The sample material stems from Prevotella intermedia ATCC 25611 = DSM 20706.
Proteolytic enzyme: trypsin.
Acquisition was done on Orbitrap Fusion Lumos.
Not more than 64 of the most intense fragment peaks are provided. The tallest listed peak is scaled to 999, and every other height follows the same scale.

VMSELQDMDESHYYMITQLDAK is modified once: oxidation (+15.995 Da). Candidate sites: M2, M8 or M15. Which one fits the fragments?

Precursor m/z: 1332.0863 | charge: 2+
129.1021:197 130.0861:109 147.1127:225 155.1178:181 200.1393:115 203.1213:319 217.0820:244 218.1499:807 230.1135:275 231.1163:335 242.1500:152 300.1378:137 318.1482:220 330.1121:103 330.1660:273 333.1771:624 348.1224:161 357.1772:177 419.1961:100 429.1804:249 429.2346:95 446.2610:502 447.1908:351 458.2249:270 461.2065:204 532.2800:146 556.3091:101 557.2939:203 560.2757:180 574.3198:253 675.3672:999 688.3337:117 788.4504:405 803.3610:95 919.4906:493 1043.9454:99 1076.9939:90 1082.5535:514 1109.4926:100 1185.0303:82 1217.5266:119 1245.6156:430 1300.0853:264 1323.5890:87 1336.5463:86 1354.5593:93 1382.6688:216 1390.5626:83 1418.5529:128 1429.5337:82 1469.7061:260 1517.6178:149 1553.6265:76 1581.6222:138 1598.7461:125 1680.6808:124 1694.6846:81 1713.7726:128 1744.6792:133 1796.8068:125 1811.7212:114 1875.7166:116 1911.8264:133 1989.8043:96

Ion(s) b2 at 231.1163, b3 at 318.1482 and b4 at 447.1908: match for M8, no match for M2. Checked against y8 at 919.4906, y9 at 1082.5535 and y10 at 1245.6156: M8 fits, no fit for M15. The modification is assigned to M8: VMSELQDM(+15.99)DESHYYMITQLDAK.

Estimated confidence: 99%
Peak identities:
mz,ion
129.1021,y1-H2O
130.0861,y1-NH3
147.1127,y1
200.1393,y2-H2O
203.1213,a2
217.0820,int. SE
218.1499,y2
230.1135,int. TQ
231.1163,b2
242.1500,int. LQ
300.1378,b3-H2O
318.1482,b3
330.1121,int. MSE-H2O
330.1660,int. SEL
333.1771,y3
348.1224,int. MSE
357.1772,int. LQD
419.1961,a4
429.1804,b4-H2O
429.2346,y4-NH3
446.2610,y4
447.1908,b4
458.2249,int. SELQ
461.2065,int. MSEL
532.2800,a5
556.3091,y5-H2O
557.2939,y5-NH3
560.2757,b5
574.3198,y5
675.3672,y6
688.3337,b6
788.4504,y7
803.3610,b7
919.4906,y8
1043.9454,y17-NH3^2+
1082.5535,y9
1245.6156,y10
1300.0853,precursor-CH4SO^2+
1354.5593,b12-CH4SO
1382.6688,y11
1390.5626,a12
1418.5529,b12
1469.7061,y12
1517.6178,b13-CH4SO
1553.6265,a13
1581.6222,b13
1598.7461,y13
1680.6808,b14-CH4SO
1713.7726,y14
1744.6792,b14
1796.8068,y15-CH4SO
1811.7212,b15-CH4SO
1875.7166,b15